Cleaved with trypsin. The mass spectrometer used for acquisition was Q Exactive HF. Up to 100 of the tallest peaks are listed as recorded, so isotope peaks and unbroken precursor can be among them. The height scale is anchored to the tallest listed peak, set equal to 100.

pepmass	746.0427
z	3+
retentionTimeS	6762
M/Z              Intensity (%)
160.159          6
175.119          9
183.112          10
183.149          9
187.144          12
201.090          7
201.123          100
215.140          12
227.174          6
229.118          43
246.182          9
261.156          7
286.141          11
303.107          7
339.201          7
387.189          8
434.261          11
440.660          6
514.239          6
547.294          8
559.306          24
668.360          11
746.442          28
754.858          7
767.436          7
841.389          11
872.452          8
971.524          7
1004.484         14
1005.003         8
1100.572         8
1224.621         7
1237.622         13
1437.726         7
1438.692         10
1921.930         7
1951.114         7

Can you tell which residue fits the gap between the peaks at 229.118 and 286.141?
The peaks are 57.023 apart, matching glycine (G) with residue mass 57.021.

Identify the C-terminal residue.
That is lysine (K).

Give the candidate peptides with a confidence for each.
VEGDLTLAAEHEFGVYASTVK
Match confidence: very high

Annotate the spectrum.
int. LT-CO 187.144 | a2 201.123 | int. LT 215.140 | b2 229.118 | y2 246.182 | b3 286.141 | int. GDLT 387.189 | y4 434.261 | y6 668.360 | y14^2 754.858 | y7 767.436 | y9 971.524 | y10 1100.572 | y11 1237.622 | y13 1437.726

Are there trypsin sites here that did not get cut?
There are none.

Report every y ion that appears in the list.
y2, y4, y6, y7, y9, y10, y11, y13 and y14.